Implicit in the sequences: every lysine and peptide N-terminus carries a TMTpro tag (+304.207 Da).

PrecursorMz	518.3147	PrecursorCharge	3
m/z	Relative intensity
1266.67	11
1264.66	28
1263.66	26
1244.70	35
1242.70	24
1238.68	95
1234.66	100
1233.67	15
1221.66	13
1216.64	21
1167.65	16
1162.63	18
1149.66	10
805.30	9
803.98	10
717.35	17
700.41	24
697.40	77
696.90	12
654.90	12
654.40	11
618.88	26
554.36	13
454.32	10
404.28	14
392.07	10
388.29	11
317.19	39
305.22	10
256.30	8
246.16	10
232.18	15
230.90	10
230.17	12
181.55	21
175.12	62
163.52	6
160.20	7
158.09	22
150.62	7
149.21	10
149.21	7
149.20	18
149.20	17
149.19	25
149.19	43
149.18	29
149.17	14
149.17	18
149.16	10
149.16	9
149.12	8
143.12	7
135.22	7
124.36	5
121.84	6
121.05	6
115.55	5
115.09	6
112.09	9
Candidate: VKAEAEAAR [secure, 99%]
Modifications: only the fixed ones | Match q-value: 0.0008 | Protein match: Plectin (Plec, Q9QXS1) | Position in protein: 1666-1674 | Taxon: Mus musculus | Order not shown by the fragments: E4-A5
Labelled peaks:
112.09  immonium R-17
158.09  y1-17
175.12  y1
246.16  y2
305.22  whole tag
317.19  y3
404.28  b1
454.32  b3^2
554.36  b5^2
618.88  b6^2
654.40  b7^2
654.90  b7^2+i
717.35  y7
1149.66  y8

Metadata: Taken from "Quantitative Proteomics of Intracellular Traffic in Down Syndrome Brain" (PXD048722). The sample was sourced from Mus musculus. Enzyme: trypsin. Which instrument? Orbitrap Fusion.